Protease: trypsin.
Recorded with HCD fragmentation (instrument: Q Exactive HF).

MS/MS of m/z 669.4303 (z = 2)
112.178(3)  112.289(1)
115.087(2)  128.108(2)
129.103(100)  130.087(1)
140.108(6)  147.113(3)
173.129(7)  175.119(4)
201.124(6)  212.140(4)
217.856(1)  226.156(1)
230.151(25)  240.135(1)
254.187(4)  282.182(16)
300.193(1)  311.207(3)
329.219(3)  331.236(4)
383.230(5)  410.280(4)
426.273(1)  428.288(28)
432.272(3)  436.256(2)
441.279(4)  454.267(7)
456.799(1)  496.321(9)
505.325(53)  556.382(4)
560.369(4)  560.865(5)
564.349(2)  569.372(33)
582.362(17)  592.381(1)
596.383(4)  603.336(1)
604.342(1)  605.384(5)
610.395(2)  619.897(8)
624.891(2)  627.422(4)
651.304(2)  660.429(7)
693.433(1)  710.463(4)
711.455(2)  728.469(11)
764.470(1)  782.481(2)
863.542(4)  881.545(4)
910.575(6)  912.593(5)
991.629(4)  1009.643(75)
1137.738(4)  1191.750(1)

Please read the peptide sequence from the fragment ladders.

At charge 2+, a precursor m/z of 669.4303 gives a neutral mass of 1336.846 Da.

Beginning at water plus a proton (19.018), read the y ions from the C-terminus:
y1 147.113: +128.095 = K
y? 331.236: +184.123 = perhaps A + L/I (order unknown)
y? 428.288: +97.052 = P
y? 556.382: +128.094 = K
y? 627.422: +71.040 = A
y? 728.469: +101.047 = T
y? 912.593: +184.124 = perhaps A + L/I (order unknown)
y? 1009.643: +97.050 = P
y? 1137.738: +128.095 = K
Last y ion to MH+: 200.12 = perhaps L/I + S, or T + V (order unknown)

From a start of one proton (1.007), the b ions read from the N-terminal end:
b2 201.124: +200.117 = perhaps L/I + S, or T + V (order unknown)
b3 329.219: +128.095 = K
b4 426.273: +97.054 = P
b? 610.395: +184.122 = perhaps A + L/I (order unknown)
b? 782.481: +172.086 = perhaps A + T (order unknown)
b? 910.575: +128.094 = K
b? 1191.750: +281.175 = a gap of unknown composition
Going from the last b ion to the whole peptide (MH+ minus water): 128.09 = K

Putting the steps together: (200.117 Da)KP(184.122 Da)TAKP(184.123 Da)K. This is not a full sequence.

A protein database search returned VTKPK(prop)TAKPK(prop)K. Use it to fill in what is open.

The gap of 200.117 is VT, calculated 200.116.
The gap of 184.122 is K(prop), calculated 184.121.
The gap of 184.123 is K(prop), calculated 184.121.
Total: 1336.844 Da calculated, 1336.846 Da from the precursor.

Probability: 90%
Fragment assignments:
y1-H2O: 129.103
y1-NH3: 130.087
y1: 147.113
a2: 173.129
b2: 201.124
int. TK-H2O: 212.140
int. KP: 226.156
int. TK: 230.151
int. PK(prop)-CO: 254.187
int. PK(prop): 282.182
b3-H2O: 311.207
b3: 329.219
y2: 331.236
b7-NH3^2: 383.230
y3-H2O: 410.280
b4: 426.273
y3: 428.288
int. PK(prop)TA: 454.267
y7^2: 456.799
y8-H2O^2: 496.321
y8^2: 505.325
y4: 556.382
y9-H2O^2: 560.369
y9-NH3^2: 560.865
y9^2: 569.372
int. PK(prop)TAK: 582.362
b5-H2O: 592.381
b10^2: 596.383
b5: 610.395
y10^2: 619.897
y5: 627.422
precursor-H2O^2: 660.429
b6-H2O: 693.433
y6-H2O: 710.463
y6: 728.469
b7-H2O: 764.470
b7: 782.481
b8: 910.575
y7: 912.593
y8-H2O: 991.629
y8: 1009.643
y9: 1137.738
b10: 1191.750